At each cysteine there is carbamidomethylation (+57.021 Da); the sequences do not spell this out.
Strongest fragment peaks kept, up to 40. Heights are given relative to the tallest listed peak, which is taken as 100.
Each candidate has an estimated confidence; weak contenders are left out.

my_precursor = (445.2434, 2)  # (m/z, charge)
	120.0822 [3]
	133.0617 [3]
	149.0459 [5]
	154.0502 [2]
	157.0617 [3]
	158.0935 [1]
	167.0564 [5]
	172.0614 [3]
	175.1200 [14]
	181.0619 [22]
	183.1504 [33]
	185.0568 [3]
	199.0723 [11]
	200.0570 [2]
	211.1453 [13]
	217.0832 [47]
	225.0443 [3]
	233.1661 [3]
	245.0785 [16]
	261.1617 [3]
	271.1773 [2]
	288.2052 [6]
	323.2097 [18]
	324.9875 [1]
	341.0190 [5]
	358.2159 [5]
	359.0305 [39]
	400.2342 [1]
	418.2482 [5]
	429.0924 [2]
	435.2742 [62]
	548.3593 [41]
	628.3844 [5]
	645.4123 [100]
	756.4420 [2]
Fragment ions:
175.1200 → y1 +R
288.2052 → y2 +L
435.2742 → y3 +F
548.3593 → y4 +I
645.4123 → y5 +P
323.2097 → y5^2+
245.0785 → b2 +DQ[Deamidated]
158.0935 → y1-NH3
271.1773 → y2-NH3
418.2482 → y3-NH3
628.3844 → y5-NH3
217.0832 → a2
183.1504 → PI-CO internal
211.1453 → PI internal
233.1661 → IF-CO internal
261.1617 → IF internal
358.2159 → PIF internal
120.0822 → F immonium
Putative peptide: DQ[Deamidated]PIFLR
P(correct): 0.99
Elemental formula: C41H64N10O12
Mass error: +1.9 ppm
Share of listed intensity explained: 77%
Species: Homo sapiens
Residues whose order the peaks leave open: D1-Q2

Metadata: The sample material stems from Homo sapiens. Proteolytic enzyme: trypsin. Which fragmentation method? HCD.